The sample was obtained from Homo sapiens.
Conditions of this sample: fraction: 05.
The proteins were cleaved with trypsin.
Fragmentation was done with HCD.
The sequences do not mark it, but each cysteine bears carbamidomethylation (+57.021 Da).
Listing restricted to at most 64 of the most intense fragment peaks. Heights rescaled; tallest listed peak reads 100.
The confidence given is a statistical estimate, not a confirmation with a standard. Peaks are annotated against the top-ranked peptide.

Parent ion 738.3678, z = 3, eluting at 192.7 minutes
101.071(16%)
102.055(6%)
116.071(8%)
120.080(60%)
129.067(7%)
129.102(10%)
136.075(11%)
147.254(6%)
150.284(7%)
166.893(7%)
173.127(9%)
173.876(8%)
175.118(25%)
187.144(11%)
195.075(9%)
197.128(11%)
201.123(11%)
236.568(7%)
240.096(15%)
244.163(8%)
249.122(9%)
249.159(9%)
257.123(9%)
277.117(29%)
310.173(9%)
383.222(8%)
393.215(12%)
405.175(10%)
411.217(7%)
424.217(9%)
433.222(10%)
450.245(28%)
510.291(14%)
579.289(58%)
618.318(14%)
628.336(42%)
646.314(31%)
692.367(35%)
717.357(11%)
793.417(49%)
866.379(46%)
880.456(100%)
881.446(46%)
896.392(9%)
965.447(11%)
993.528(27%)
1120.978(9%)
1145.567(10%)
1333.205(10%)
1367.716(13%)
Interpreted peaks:
y1 +R 175.12
y3 +FQ 450.25
y4 +E 579.29
y5 +L 692.37
y6 +T 793.42
y7 +S 880.46
y8 +L 993.53
b2 +FE 277.12
b3 +Q 405.18
b5 +QL 646.31
b6 +A 717.36
y3-NH3 433.22
a2 249.12
a5 618.32
int(LS-CO) 173.13
int(LS) 201.12
int(QQ) 257.12
Imm-Q 101.07
Imm-E 102.06
Imm-F 120.08
Putative IDs:
1) FEQQLAQTDGTLSTLEFQR picked at isotope +1 | 0.90
Calculated mass: 2211.0808 Da | Taxon: Homo sapiens | Neutral mass: 2212.082 Da (M+1 peak)